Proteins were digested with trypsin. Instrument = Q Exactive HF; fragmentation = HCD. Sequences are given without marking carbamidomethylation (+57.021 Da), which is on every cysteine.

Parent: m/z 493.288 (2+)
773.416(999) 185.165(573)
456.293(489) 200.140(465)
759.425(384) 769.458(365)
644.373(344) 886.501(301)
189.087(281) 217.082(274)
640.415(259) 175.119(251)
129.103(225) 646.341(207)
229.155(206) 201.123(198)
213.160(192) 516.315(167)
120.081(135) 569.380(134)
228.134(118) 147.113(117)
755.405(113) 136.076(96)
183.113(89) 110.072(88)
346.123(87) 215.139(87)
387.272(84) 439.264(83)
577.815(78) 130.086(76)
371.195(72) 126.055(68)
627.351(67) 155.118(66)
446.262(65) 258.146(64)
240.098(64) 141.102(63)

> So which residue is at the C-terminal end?
R, that is, arginine.

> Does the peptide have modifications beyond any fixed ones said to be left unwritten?
No, none.

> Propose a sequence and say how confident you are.
VLEQELVR
How sure: 0.99

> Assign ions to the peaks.
y1 175.119, a2 185.165, b2 213.160, internal-LEQ 371.195, y3 387.272, y4 516.315, y5-NH3 627.351, y5 644.373, y6-H2O 755.405, y6 773.416, y7 886.501

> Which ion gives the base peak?
m/z 773.416 is identified as y6, representing the last 6 residues (EQELVR), charge 1+.

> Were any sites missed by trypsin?
No missed cleavages.

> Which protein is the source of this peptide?
Sphingolipid long chain base-responsive protein LSP1 (LSP1, Q12230), residues 168 to 175 (shared; other genes: 1).

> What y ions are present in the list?
y1, y3, y4, y5, y6 and y7.